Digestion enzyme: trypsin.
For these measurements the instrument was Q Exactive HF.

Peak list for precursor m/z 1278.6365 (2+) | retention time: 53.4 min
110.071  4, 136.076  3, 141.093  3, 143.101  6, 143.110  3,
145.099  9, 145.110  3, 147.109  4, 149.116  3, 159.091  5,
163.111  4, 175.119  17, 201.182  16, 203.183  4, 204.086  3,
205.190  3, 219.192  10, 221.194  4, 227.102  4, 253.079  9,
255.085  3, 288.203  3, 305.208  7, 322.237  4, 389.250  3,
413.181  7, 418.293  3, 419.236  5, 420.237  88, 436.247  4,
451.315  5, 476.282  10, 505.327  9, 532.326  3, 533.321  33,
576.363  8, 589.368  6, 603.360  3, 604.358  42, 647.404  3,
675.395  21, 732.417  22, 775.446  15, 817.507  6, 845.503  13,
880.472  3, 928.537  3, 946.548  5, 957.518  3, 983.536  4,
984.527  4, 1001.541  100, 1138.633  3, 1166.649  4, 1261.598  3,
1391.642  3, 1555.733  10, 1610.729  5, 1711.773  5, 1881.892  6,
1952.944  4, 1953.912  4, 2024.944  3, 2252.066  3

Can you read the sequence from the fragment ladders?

Precursor m/z 1278.6365, charge 2+, neutral mass 2555.258 Da.

Starting from water plus a proton (19.018), the y series reads from the C-terminus:
y1 175.119: +156.101 = R
y2 288.203: +113.084 = L/I
y3 389.250: +101.047 = T
y4 476.282: +87.032 = S
y5 589.368: +113.086 = L/I
y6 775.446: +186.078 = W
y8 1001.541: +226.095 = a gap that fits E + P (order open)
y(n) 1610.729: +609.188 = an unresolved gap
y(n) 1711.773: +101.044 = T
y(n) 1881.892: +170.119 = a gap that fits A + V, or G + L/I (order open)
The gap from the last y ion to the whole peptide (MH+) is 674.37, which corresponds to an unresolved gap

In the b series, reading runs from the N-terminus and begins at a proton (1.007):
b1 420.237: +419.230 = D with the terminal +304.21
b2 533.321: +113.084 = L/I
b3 604.358: +71.037 = A
b4 675.395: +71.037 = A
b5 732.417: +57.022 = G
b6 845.503: +113.086 = L/I
b7 946.548: +101.045 = T
b9 1166.649: +220.101 = a gap that fits G + Y (order open)
b(n) 1555.733: +389.084 = an unresolved gap

These steps get as far as (itraq8)-DLAAGLT<220.101><389.084><226.095>WLSTLR, leaving the gaps open. Any L could be I.

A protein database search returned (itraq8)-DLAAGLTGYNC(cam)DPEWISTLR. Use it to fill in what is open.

220.101: GY, 220.085 by calculation
389.084: NC(cam)D, 389.101 by calculation
226.095: PE, 226.095 by calculation
The peptide's calculated mass is 2555.263 Da.

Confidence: 99%
Assigned peaks: imm. Y = 136.076, imm. W = 159.091, y1 = 175.119, int PE = 227.102, y2 = 288.203, y3 = 389.250, int PEW = 413.181, b1 = 420.237, y4 = 476.282, a2 = 505.327, b2 = 533.321, a3 = 576.363, y5 = 589.368, b3 = 604.358, a4 = 647.404, b4 = 675.395, b5 = 732.417, y6 = 775.446, a6 = 817.507, b6 = 845.503, b7-H2O = 928.537, b7 = 946.548, y8-H2O = 983.536, y8-NH3 = 984.527, y8 = 1001.541, a9 = 1138.633, b9 = 1166.649, b12 = 1555.733, y13 = 1610.729, y14 = 1711.773, y16 = 1881.892, b18-NH3 = 2252.066